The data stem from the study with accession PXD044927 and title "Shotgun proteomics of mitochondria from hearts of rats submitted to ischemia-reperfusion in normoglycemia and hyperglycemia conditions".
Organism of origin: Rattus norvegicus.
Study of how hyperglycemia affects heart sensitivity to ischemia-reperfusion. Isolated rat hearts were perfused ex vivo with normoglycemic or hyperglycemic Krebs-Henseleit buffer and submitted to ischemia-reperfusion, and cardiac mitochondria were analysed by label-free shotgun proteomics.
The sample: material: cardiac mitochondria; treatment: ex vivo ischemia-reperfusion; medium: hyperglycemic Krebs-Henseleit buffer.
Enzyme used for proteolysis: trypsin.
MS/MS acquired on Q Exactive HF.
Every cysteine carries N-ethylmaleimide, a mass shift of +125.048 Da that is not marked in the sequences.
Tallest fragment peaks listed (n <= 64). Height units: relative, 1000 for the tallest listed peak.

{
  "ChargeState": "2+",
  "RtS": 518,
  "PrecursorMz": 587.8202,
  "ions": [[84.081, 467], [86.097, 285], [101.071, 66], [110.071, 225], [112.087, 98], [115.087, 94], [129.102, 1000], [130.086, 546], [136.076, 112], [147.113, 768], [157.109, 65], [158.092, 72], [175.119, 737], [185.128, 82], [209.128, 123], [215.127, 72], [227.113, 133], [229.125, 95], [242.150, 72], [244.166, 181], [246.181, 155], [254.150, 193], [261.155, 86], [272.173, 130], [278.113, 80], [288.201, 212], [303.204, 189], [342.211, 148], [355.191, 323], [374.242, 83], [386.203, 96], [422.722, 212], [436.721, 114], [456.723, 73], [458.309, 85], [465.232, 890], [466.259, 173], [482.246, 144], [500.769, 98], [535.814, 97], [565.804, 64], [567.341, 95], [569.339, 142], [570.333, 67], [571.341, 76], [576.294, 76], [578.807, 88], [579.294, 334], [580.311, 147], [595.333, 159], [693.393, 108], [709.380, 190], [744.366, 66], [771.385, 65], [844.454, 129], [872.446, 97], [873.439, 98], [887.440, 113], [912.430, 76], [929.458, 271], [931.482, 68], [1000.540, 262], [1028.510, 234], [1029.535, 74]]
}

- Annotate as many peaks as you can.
  147.113 -> y1 +K | 246.181 -> y2 +V | 303.204 -> y3 +G | 466.259 -> y4 +Y | 580.311 -> y5 +N | 693.393 -> y6 +I | 931.482 -> y8 +TH | 482.246 -> b4 | 595.333 -> b5 +I | 709.380 -> b6 +N | 355.191 -> b6^2+ | 872.446 -> b7 +Y | 436.721 -> b7^2+ | 929.458 -> b8 +G | 465.232 -> b8^2+ | 1028.510 -> b9 +V | 129.102 -> y1-H2O | 130.086 -> y1-NH3 | 227.113 -> b2-NH3 | 912.430 -> b8-NH3 | 456.723 -> b8-NH3^2+ | 578.807 -> precursor-H2O^2+ | 278.113 -> internal-NY | 84.081 -> K-NH3 immonium | 86.097 -> L/I immonium | 110.071 -> H immonium | 112.087 -> R-NH3 immonium | 136.076 -> Y immonium

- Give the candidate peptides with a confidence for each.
  SRTHINYGVK [99%]

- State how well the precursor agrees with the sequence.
  Theoretical m/z 587.8200; mass error +0.3 ppm.

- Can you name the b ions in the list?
  b4, b5, b6, b7, b8 and b9.

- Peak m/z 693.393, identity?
  m/z 693.393 is y6: the last 6 residues (INYGVK), charge 1+.

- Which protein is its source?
  Trifunctional enzyme subunit alpha, mitochondrial (Hadha, Q64428), residues 37 to 46.